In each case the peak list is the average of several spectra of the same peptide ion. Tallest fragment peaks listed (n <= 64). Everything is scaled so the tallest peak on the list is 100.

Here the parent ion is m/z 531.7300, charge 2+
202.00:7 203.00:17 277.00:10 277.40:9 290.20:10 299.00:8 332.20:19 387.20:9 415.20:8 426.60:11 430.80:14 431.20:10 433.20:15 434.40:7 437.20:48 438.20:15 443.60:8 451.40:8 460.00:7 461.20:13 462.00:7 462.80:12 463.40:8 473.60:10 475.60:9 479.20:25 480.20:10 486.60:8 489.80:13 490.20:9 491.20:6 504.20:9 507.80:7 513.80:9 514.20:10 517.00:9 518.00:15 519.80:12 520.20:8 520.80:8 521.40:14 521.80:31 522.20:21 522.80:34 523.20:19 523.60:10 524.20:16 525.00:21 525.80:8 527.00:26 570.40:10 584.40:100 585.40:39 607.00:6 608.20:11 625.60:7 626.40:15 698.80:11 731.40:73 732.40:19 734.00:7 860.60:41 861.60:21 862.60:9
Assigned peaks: y(2) 290.20, y(3) 437.20, y(4) 584.40, y(5) 731.40, y(6) 860.60, y(6) 2+ 430.80, b(2) 203.00, b(3) 332.20, b(4) 479.20, b(5) 626.40, b(4)-H2O 461.20, b(5)-H2O 608.20, precursor-H2O 2+ 522.80, y(3) 13C 438.20, b(4) 13C 480.20, y(4) 13C 585.40, y(5) 13C 732.40, y(6) 13C 861.60
Possible peptides:
* SDEFFFDR: 0.99
Modified residues: none; Calculated mass: 1061.4454 Da; Explained intensity: 51%; Bonds covered: 5 of 7; Residues whose order the peaks leave open: S1-D2, D7-R8

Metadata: The biological source of the sample is Danio rerio. Fragmentation technique: CID. Fragment m/z values are accurate only to about 0.5.